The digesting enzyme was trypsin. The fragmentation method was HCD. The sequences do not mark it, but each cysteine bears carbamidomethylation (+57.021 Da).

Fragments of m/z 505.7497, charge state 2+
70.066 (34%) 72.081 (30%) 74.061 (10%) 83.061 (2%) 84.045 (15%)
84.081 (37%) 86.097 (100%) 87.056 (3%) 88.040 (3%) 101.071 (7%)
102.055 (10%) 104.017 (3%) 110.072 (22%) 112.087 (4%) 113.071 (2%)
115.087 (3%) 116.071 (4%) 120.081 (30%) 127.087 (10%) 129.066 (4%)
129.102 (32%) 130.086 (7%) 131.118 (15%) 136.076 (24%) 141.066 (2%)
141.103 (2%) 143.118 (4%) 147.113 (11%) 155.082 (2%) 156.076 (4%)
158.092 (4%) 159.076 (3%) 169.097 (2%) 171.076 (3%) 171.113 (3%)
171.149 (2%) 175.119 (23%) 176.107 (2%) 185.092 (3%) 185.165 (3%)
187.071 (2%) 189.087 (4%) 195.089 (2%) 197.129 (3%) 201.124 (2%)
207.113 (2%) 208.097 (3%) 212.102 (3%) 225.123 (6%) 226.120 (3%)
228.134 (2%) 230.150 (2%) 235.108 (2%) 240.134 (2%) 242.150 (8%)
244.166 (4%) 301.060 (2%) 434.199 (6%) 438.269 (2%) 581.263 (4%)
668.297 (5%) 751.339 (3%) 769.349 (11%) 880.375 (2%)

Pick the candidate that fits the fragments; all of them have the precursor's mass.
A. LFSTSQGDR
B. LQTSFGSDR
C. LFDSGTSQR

Answer: B

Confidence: high, 99%
Fragment matches: 175.119 = y1, 434.199 = y4, 581.263 = y5, 668.297 = y6, 769.349 = y7, 242.150 = b2, 158.092 = y1-NH3, 751.339 = y7-H2O, 880.375 = y8-NH3, 225.123 = b2-NH3, 74.061 = imm(T), 84.045 = imm(Q-NH3), 86.097 = imm(L/I), 88.040 = imm(D), 101.071 = imm(Q), 112.087 = imm(R-NH3), 120.081 = imm(F)